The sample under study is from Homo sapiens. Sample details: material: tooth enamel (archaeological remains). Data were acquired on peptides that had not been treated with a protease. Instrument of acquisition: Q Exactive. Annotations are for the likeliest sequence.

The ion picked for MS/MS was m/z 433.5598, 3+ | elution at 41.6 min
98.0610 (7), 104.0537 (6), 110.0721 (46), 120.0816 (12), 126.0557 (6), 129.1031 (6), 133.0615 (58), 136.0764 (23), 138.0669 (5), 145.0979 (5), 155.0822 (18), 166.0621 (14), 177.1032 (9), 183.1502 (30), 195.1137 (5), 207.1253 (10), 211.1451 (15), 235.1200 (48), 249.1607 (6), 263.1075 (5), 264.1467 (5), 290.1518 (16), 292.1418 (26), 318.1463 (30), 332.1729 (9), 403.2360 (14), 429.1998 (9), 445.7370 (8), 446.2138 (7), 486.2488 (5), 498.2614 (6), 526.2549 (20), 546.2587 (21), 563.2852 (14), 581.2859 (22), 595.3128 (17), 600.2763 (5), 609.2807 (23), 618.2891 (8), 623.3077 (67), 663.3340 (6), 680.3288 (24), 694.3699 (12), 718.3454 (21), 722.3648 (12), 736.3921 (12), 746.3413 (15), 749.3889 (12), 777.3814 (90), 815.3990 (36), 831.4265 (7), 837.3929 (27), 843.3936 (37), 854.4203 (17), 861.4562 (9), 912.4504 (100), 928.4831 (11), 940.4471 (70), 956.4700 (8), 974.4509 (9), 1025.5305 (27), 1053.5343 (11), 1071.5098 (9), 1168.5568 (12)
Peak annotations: imm(H) (110.0721), y1 (133.0615), imm(Y) (136.0764), a2 (183.1502), b2 (211.1451), int HPG (292.1418), int PGY (318.1463), int PPH (332.1729), int HPGH (429.1998), b9++ (445.7370), int PGHPG (446.2138), int PPHPG (486.2488), int PHPGH (526.2549), y5-NH3 (546.2587), y5 (563.2852), int PGHPGY (609.2807), int PPHPGH (623.3077), b7 (736.3921), y8-NH3 (837.3929), y8 (854.4203), y9-NH3 (974.4509), a10 (1025.5305), b10 (1053.5343), y10-NH3 (1071.5098), y11-NH3 (1168.5568)
Possible peptides:
* LPPHPGHPGYIN (confident, 99%)
Modifications: none; Precursor mass error: +0.6 ppm; Intensity explained: 42%; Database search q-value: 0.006; Measured neutral mass: 1297.658 Da; Residues the ladder does not order: L1-P2, P3-H4, P5-H7, P8-G9